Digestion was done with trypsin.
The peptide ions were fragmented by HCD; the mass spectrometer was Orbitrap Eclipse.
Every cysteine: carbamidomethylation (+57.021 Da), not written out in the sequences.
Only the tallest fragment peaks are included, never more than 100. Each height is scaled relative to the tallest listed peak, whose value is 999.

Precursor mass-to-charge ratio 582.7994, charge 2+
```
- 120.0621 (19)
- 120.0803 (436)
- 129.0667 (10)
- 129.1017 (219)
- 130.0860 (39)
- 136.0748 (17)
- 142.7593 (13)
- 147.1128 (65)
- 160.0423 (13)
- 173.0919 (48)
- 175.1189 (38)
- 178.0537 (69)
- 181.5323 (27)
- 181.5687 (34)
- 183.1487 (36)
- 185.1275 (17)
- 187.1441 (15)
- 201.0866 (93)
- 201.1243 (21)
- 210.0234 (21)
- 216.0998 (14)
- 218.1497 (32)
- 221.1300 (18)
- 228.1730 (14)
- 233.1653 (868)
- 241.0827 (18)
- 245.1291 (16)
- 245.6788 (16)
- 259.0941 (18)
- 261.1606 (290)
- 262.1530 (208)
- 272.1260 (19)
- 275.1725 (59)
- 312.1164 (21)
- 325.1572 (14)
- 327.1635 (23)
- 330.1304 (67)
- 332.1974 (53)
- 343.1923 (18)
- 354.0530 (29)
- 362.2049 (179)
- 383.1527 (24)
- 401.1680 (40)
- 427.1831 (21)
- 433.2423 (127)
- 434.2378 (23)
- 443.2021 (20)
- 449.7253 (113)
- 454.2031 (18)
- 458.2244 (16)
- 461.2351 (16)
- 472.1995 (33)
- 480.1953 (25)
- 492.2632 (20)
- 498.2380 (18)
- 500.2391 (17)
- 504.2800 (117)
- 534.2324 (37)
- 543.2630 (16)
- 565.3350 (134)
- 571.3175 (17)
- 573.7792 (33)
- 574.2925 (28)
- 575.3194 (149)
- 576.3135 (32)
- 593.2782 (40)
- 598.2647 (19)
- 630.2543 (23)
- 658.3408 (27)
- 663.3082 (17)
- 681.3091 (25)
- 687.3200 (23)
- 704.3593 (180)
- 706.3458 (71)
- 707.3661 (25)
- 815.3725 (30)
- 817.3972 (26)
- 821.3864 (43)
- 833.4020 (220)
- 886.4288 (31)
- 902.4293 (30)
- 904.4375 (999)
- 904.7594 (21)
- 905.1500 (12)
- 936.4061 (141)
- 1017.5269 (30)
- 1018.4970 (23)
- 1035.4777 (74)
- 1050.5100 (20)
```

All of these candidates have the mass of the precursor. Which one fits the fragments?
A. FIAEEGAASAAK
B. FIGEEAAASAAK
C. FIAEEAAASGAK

Choice C (FIAEEAAASGAK). b and y ions matched in the spectrum: 11 for A, 6 for B and 15 for C.

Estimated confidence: firm
Ions assigned: [(147.1128, "y1 +K"), (218.1497, "y2 +A"), (275.1725, "y3 +G"), (362.2049, "y4 +S"), (433.2423, "y5 +A"), (504.2800, "y6 +A"), (575.3194, "y7 +A"), (704.3593, "y8 +E"), (833.4020, "y9 +E"), (904.4375, "y10 +A"), (1017.5269, "y11 +I"), (261.1606, "b2 +FI"), (332.1974, "b3 +A"), (461.2351, "b4 +E"), (1018.4970, "b11"), (129.1017, "y1-H2O"), (130.0860, "y1-NH3"), (201.1243, "y2-NH3"), (886.4288, "y10-H2O"), (233.1653, "a2"), (574.2925, "parent-NH3++"), (129.0667, "internal GA"), (173.0919, "internal AE-CO"), (185.1275, "internal IA"), (201.0866, "internal AE"), (216.0998, "internal ASG"), (241.0827, "internal EE-H2O"), (259.0941, "internal EE"), (272.1260, "internal EAA"), (330.1304, "internal AEE"), (401.1680, "internal AEEA"), (120.0803, "F immonium")]